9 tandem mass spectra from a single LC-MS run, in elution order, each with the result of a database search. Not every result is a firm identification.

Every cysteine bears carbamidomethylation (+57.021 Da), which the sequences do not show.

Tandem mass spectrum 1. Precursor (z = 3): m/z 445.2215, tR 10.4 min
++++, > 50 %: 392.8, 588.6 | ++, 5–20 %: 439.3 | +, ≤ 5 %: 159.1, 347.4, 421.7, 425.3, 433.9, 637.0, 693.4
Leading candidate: ASPADAQPQSHPK (uncertain, 60%); alternatively another sequence or form (uncertain, 40%)
Fragment assignments:
693.4  y6
347.4  y6(2+)
588.6  y11(2+)
392.8  y11(3+)
159.1  b2
439.3  prec-18(3+)

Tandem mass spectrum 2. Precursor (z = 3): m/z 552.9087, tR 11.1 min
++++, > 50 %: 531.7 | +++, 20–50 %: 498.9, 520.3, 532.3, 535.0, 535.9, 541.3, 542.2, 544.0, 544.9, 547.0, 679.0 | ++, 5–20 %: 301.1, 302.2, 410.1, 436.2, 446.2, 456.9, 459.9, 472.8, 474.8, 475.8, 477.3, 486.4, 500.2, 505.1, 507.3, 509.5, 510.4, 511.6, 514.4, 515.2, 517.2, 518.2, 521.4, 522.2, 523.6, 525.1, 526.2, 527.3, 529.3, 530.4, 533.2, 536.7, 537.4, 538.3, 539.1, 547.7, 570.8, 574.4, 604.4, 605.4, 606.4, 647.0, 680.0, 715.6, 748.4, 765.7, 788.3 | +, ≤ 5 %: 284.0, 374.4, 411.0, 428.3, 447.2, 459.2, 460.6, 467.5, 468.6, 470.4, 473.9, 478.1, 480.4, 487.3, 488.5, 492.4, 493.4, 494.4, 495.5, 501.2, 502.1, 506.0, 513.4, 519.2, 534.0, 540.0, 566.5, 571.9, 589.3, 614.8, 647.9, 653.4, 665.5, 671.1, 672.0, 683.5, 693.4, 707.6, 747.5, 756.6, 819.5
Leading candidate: YHM[Oxidation]EM[Oxidation]NSKSAPSSR (secure, 99%)
Error: +0.7 ppm
Fragment assignments:
446.2  y4
517.2  y5
604.4  y6
819.5  y8
679.0  y12(2+)
301.1  b2
527.3  b8(2+)
570.8  b9(2+)
547.0  prec-18(3+)
447.2  y4 13C

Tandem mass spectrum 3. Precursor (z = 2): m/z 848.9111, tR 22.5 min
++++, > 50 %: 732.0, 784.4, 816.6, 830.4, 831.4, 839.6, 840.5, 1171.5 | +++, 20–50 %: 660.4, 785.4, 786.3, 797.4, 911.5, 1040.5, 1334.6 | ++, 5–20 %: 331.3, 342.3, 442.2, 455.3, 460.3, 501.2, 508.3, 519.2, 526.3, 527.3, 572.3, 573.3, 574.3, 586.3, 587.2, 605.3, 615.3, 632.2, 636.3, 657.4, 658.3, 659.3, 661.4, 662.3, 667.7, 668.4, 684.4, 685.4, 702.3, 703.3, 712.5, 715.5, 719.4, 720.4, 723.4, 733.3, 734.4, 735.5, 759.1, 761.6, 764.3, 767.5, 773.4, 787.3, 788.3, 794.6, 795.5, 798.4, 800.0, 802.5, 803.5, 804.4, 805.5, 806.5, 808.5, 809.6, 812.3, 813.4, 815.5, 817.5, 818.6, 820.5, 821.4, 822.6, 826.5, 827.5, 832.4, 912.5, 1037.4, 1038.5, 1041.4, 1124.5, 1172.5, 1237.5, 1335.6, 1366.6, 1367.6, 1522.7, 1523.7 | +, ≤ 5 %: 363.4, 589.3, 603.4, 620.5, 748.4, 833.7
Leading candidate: YAKYMENHSIEGVR (secure, 99%)
Error: +2.2 ppm
Fragment assignments:
331.3  y3
460.3  y4
573.3  y5
660.4  y6
797.4  y7
911.5  y8
1040.5  y9
1171.5  y10
586.3  y10(2+)
1334.6  y11
732.0  y12(2+)
767.5  y13(2+)
526.3  b4
657.4  b5
786.3  b6
1037.4  b8
1124.5  b9
1237.5  b10
1366.6  b11
1522.7  b13
508.3  b4-18
839.6  prec-18(2+)
527.3  b4 13C
574.3  y5 13C
661.4  y6 13C
787.3  b6 13C
798.4  y7 13C
912.5  y8 13C
1038.5  b8 13C
1041.4  y9 13C
1172.5  y10 13C
1335.6  y11 13C
1367.6  b11 13C
1523.7  b13 13C

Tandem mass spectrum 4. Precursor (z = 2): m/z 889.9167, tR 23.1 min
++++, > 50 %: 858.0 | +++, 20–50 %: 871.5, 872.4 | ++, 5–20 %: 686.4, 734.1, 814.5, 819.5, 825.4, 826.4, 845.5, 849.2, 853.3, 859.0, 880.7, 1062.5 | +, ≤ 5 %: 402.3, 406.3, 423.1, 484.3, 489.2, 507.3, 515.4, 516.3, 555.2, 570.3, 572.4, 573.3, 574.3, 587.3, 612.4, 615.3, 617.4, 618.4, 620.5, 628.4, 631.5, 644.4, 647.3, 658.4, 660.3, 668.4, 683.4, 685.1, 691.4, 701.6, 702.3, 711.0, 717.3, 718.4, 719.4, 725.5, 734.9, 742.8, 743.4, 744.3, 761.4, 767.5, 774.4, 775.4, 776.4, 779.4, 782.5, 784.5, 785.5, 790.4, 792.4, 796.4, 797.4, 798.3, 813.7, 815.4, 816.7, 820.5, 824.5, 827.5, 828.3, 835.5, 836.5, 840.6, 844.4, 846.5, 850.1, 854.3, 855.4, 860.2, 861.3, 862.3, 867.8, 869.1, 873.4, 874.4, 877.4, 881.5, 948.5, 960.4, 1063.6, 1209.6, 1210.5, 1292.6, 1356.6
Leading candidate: MYQM[Oxidation]FNETTSQVRK (probable, 90%)
Error: +3.4 ppm
Fragment assignments:
617.4  y5
718.4  y6
819.5  y7
948.5  y8
1062.5  y9
1209.6  y10
1356.6  y11
814.5  b6-17
880.7  prec-18(2+)
719.4  y6 13C
815.4  b6-17 13C
820.5  y7 13C
1063.6  y9 13C
1210.5  y10 13C

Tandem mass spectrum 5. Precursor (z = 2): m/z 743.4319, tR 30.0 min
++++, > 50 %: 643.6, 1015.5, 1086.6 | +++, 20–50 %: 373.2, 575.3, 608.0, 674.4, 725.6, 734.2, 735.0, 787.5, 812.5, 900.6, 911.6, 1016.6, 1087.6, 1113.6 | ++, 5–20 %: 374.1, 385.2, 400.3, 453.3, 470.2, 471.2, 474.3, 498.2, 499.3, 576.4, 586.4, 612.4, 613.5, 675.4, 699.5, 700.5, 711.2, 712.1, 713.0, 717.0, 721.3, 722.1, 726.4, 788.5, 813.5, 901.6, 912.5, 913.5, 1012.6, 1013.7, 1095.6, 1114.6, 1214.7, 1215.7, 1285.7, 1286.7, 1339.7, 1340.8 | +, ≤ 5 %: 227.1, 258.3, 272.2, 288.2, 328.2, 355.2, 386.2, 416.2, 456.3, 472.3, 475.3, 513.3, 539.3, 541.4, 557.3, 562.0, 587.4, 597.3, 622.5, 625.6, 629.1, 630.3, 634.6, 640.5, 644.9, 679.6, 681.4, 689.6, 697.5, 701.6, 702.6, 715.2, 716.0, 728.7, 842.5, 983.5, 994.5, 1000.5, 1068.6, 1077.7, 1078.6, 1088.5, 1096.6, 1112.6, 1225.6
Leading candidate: SIAKADLIVTTPEK (secure, 99%)
Error: +2.9 ppm
Fragment assignments:
373.2  y3
474.3  y4
575.3  y5
674.4  y6
787.5  y7
900.6  y8
1015.5  y9
1086.6  y10
1214.7  y11
608.0  y11(2+)
1285.7  y12
643.6  y12(2+)
272.2  b3
400.3  b4
471.2  b5
586.4  b6
699.5  b7
812.5  b8
911.6  b9
1012.6  b10
1113.6  b11
1339.7  b13
355.2  y3-18
557.3  y5-18
385.2  y7-18(2+)
1068.6  y10-18
453.3  b5-18
681.4  b7-18
994.5  b10-18
1095.6  b11-18
374.1  y3 13C
472.3  b5 13C
475.3  y4 13C
576.4  y5 13C
587.4  b6 13C
675.4  y6 13C
700.5  b7 13C
788.5  y7 13C
813.5  b8 13C
901.6  y8 13C
912.5  b9 13C
1013.7  b10 13C
1016.6  y9 13C
1087.6  y10 13C
1114.6  b11 13C
1215.7  y11 13C
1286.7  y12 13C
1340.8  b13 13C

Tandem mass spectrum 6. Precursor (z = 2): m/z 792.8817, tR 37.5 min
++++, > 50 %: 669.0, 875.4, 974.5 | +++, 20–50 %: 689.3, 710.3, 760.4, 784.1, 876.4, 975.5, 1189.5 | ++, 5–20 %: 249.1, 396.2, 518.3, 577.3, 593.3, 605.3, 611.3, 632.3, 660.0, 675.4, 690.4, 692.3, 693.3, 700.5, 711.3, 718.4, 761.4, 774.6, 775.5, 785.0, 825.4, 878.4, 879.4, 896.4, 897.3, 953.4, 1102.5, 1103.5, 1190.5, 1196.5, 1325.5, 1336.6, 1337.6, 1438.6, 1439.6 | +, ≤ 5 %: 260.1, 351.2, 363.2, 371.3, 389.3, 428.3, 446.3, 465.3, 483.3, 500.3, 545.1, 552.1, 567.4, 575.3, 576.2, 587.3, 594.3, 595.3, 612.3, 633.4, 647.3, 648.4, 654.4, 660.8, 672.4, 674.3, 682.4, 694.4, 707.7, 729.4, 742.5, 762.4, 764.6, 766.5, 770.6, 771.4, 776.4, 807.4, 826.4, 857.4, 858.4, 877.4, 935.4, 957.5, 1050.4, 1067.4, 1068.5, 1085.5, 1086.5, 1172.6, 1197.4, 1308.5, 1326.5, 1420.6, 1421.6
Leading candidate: TFFSQVDAGNEELK (secure, 99%)
Error: +1.3 ppm
Fragment assignments:
260.1  y2
389.3  y3
518.3  y4
632.3  y5
689.3  y6
760.4  y7
875.4  y8
974.5  y9
1102.5  y10
1189.5  y11
1336.6  y12
669.0  y12(2+)
249.1  b2
396.2  b3
483.3  b4
611.3  b5
710.3  b6
825.4  b7
896.4  b8
953.4  b9
1067.4  b10
1196.5  b11
1325.5  b12
1438.6  b13
371.3  y3-18
500.3  y4-18
672.4  y6-17
857.4  y8-18
858.4  y8-17
1085.5  y10-17
1172.6  y11-17
660.0  y12-18(2+)
465.3  b4-18
593.3  b5-18
692.3  b6-18
807.4  b7-18
878.4  b8-18
935.4  b9-18
1050.4  b10-17
1308.5  b12-17
1420.6  b13-18
1421.6  b13-17
682.4  a6
784.1  prec-18(2+)
612.3  b5 13C
633.4  y5 13C
690.4  y6 13C
711.3  b6 13C
761.4  y7 13C
826.4  b7 13C
876.4  y8 13C
897.3  b8 13C
975.5  y9 13C
1068.5  b10 13C
1086.5  y10-17 13C
1103.5  y10 13C
1190.5  y11 13C
1197.4  b11 13C
1326.5  b12 13C
1337.6  y12 13C
1439.6  b13 13C

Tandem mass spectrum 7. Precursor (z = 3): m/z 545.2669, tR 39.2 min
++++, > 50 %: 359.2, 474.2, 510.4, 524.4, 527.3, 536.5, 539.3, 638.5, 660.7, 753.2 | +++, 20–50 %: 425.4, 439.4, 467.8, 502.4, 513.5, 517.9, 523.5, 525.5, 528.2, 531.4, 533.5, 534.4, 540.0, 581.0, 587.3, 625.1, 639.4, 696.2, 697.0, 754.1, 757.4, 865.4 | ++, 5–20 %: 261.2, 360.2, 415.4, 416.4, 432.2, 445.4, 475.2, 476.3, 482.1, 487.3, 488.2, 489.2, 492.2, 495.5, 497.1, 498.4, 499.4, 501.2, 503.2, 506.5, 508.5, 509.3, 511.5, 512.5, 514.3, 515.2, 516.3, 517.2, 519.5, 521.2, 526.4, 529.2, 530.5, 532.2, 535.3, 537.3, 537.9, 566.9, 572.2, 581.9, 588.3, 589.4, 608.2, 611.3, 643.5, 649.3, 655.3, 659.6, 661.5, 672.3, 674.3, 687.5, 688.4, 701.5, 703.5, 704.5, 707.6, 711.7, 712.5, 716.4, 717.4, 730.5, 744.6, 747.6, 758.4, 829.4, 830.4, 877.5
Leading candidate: CM[Oxidation]YHLGVGLLDPSR (probable, 95%)
Error: +2.2 ppm
Fragment assignments:
359.2  y3
474.2  y4
587.3  y5
757.4  y7
608.2  b4
877.5  b7
439.4  b7(2+)
467.8  b8(2+)
524.4  b9(2+)
581.0  b10(2+)
638.5  b11(2+)
730.5  b13(2+)
539.3  prec-18(3+)
360.2  y3 13C
475.2  y4 13C
588.3  y5 13C
758.4  y7 13C

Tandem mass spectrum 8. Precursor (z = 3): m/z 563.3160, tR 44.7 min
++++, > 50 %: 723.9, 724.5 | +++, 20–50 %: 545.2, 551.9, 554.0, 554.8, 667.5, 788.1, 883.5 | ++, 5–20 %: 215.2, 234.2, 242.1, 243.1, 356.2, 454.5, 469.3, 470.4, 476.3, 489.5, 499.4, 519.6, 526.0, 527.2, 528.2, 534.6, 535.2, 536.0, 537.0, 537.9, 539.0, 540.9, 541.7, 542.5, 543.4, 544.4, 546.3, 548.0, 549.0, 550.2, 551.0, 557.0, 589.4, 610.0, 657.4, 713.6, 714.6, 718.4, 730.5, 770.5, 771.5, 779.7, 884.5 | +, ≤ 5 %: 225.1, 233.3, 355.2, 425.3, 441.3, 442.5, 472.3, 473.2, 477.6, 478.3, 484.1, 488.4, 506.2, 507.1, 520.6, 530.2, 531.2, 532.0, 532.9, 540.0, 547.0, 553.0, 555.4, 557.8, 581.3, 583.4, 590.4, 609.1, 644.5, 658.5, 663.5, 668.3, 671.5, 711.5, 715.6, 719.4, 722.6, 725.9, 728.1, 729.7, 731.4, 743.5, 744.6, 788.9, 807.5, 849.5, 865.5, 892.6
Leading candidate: LQLDLQKMELLESK (secure, 99%)
Error: +2.1 ppm
Fragment assignments:
234.2  y2
476.3  y4
589.4  y5
718.4  y6
849.5  y7
610.0  y10(2+)
667.5  y11(2+)
723.9  y12(2+)
788.1  y13(2+)
526.0  y13(3+)
242.1  b2
355.2  b3
583.4  b5
711.5  b6
719.4  y6 13C

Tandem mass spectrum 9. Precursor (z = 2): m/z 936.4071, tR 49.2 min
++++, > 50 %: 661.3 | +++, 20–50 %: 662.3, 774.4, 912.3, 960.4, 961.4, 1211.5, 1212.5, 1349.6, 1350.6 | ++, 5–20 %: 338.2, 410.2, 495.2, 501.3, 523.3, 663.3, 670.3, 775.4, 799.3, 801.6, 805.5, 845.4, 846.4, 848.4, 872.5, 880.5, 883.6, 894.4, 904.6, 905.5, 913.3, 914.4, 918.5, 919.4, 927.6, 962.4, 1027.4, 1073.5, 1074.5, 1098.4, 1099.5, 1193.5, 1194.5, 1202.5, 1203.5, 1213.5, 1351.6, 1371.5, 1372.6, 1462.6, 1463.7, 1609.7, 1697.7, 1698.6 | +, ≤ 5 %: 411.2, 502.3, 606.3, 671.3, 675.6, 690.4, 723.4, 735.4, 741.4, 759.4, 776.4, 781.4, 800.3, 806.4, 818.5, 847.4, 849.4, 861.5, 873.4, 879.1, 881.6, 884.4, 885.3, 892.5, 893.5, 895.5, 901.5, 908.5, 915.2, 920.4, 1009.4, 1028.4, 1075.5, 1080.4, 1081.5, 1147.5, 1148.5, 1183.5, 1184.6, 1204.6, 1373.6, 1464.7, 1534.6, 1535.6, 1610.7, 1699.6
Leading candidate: DM[Oxidation]FIM[Oxidation]EIDAICYYR (secure, 99%)
Error: +3.0 ppm
Fragment assignments:
338.2  y2
501.3  y3
661.3  y4
774.4  y5
845.4  y6
960.4  y7
1073.5  y8
1202.5  y9
1349.6  y10
1462.6  y11
1609.7  y12
805.5  y12(2+)
410.2  b3
523.3  b4
670.3  b5
799.3  b6
912.3  b7
1027.4  b8
1098.4  b9
1211.5  b10
1371.5  b11
1534.6  b12
1697.7  b13
894.4  b7-18
1009.4  b8-18
1080.4  b9-18
1193.5  b10-18
495.2  a4
1183.5  a10
927.6  prec-18(2+)
411.2  b3 13C
502.3  y3 13C
662.3  y4 13C
671.3  b5 13C
775.4  y5 13C
800.3  b6 13C
846.4  y6 13C
895.5  b7-18 13C
913.3  b7 13C
961.4  y7 13C
1028.4  b8 13C
1074.5  y8 13C
1081.5  b9-18 13C
1099.5  b9 13C
1194.5  b10-18 13C
1203.5  y9 13C
1212.5  b10 13C
1350.6  y10 13C
1372.6  b11 13C
1463.7  y11 13C
1535.6  b12 13C
1610.7  y12 13C
1698.6  b13 13C

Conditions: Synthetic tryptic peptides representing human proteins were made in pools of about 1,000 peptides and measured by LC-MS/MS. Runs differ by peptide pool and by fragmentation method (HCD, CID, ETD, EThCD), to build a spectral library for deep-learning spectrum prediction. Recorded for this sample: run type: standard; material: synthetic tryptic peptide pool. Fragmentation was carried out by CID, with Orbitrap Fusion ETD as the instrument. MS2 resolution: low (0.5 m/z tolerance). No biological sample was used; the peptides were synthesised.